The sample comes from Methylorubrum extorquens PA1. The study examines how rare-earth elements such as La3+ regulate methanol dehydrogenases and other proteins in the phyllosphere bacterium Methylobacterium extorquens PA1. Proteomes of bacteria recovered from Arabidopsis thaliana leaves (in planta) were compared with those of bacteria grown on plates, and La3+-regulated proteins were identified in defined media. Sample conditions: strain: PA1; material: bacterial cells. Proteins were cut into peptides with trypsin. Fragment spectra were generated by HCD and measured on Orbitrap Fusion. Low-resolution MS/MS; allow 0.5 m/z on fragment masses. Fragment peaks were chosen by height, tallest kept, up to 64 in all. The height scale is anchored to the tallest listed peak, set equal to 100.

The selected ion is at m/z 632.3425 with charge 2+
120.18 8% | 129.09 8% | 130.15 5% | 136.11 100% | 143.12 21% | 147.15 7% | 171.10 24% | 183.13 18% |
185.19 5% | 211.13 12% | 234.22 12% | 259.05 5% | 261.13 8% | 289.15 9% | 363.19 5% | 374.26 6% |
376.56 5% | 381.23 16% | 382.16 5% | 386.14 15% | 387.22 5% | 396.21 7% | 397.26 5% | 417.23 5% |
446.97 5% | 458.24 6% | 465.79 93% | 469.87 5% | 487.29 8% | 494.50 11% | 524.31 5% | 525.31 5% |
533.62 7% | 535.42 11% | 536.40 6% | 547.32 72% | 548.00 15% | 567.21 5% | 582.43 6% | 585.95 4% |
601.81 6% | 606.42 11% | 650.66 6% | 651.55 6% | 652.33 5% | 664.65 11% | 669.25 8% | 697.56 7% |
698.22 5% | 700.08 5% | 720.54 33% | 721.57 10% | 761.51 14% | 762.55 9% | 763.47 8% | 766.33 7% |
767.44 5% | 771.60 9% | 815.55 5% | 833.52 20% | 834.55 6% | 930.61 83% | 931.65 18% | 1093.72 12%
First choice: AVYPINAMGLSK (99%)
Modified residues: none
Chemical formula: C57H94N14O16S
Monoisotopic mass: 1262.6693 Da
Intensity explained: 61%
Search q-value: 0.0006
Protein match: UDP-glucose 4-epimerase (capD, A0A2N9ALR5)
Protein's organism: Methylorubrum extorquens
Neutral mass: 1262.670 Da
Annotation:
147.15,y1
234.22,y2
535.42,y5
606.42,y6
720.54,y7
833.52,y8
930.61,y9
465.79,y9 2+
1093.72,y10
547.32,y10 2+
171.10,b2
815.55,y8-H2O
143.12,a2
136.11,imm Y
721.57,y7 isotope
834.55,y8 isotope
931.65,y9 isotope